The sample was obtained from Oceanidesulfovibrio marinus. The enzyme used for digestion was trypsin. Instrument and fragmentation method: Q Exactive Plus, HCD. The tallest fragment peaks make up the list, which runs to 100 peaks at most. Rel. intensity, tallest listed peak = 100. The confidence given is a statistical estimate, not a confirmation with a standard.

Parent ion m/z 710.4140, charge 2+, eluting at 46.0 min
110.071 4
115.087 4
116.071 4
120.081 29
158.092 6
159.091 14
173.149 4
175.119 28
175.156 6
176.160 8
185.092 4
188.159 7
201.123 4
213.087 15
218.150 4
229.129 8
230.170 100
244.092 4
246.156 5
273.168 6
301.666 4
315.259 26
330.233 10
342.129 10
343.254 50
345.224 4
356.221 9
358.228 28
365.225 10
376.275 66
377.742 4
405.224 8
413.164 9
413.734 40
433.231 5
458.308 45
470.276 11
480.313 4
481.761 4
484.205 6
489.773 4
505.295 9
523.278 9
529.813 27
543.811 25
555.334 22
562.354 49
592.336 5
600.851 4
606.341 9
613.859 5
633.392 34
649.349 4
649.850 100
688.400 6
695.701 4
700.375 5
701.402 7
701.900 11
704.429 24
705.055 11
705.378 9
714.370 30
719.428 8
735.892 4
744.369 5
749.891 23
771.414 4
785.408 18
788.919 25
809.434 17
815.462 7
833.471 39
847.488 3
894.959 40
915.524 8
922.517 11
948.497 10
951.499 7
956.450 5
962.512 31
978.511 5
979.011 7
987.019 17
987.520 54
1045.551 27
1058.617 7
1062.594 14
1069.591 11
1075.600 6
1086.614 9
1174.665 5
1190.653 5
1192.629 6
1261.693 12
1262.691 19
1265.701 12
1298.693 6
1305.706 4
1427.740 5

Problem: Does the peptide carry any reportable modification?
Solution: Yes. The peptide carries the following: a TMT 6/10/11-plex tag on the N-terminus.

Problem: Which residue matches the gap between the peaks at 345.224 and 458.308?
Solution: The gap comes to 113.084. The residue that fits is leucine or isoleucine (L/I), residue mass 113.084.

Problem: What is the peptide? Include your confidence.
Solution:
  [TMT6plex]-QFTLQDLVAR (0.99)

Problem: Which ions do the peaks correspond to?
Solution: 175.12 = y1 | 246.16 = y2 | 345.22 = y3 | 458.31 = y4 | 915.52 = y8 | 1062.59 = y9 | 358.23 = b1 | 505.30 = b2 | 606.34 = b3 | 719.43 = b4 | 847.49 = b5 | 962.51 = b6 | 1075.60 = b7 | 1174.67 = b8 | 158.09 = y1-NH3 | 229.13 = y2-NH3 | 330.23 = a1 | 701.90 = p-NH3²⁺ | 120.08 = imm F | 230.17 = intact tag
Likely interfering peptide: [TMT6plex]-LPDRDLFPDEAAWK[TMT6plex] (3+), giving 376.28 = y1 | 555.33 = b3 | 562.35 = y2 | 633.39 = y3 | 704.43 = y4 | 833.47 = y5 | 948.50 = y6 | 1045.55 = y7 | 1086.61 = b7 | 1298.69 = b9 | 1305.71 = y9 | 1427.74 = b10